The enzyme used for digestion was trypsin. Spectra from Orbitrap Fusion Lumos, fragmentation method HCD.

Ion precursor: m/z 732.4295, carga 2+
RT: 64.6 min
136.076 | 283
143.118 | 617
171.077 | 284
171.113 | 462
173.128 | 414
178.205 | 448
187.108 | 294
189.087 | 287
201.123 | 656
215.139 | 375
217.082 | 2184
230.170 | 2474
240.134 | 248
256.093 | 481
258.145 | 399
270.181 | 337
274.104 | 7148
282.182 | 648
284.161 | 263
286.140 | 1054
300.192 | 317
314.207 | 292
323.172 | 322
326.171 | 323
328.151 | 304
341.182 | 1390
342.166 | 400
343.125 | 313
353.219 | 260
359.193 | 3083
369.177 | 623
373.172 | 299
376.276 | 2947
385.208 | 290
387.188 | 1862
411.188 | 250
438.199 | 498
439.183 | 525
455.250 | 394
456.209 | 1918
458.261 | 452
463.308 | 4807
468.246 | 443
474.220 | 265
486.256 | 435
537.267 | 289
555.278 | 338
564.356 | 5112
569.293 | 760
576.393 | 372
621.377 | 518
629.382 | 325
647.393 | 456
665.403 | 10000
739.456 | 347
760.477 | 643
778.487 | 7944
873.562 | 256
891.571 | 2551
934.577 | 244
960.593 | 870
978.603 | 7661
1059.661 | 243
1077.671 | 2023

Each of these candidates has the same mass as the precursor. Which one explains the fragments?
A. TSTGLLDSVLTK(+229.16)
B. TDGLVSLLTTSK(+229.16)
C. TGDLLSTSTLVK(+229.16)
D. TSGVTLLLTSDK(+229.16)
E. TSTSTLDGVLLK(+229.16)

Option B.

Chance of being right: 99%
Fragment annotation: int(GL-CO) 143.12; int(GL) 171.11; int(SL-CO) 173.13; int(VS) 187.11; a2 189.09; int(SL) 201.12; int(LT) 215.14; b2 217.08; whole tag 230.17; b3-H2O 256.09; int(GLV) 270.18; b3 274.10; int(LVS-H2O) 282.18; int(DGL) 286.14; int(LVS) 300.19; int(SLL) 314.21; a4 359.19; b4-H2O 369.18; y1 376.28; int(DGLV) 385.21; b4 387.19; a5 458.26; y2 463.31; b5-H2O 468.25; b5 486.26; b6-H2O 555.28; y3 564.36; y4-H2O 647.39; y4 665.40; y5-H2O 760.48; y5 778.49; y6-H2O 873.56; y6 891.57; y7-H2O 960.59; y7 978.60; y8-H2O 1059.66; y8 1077.67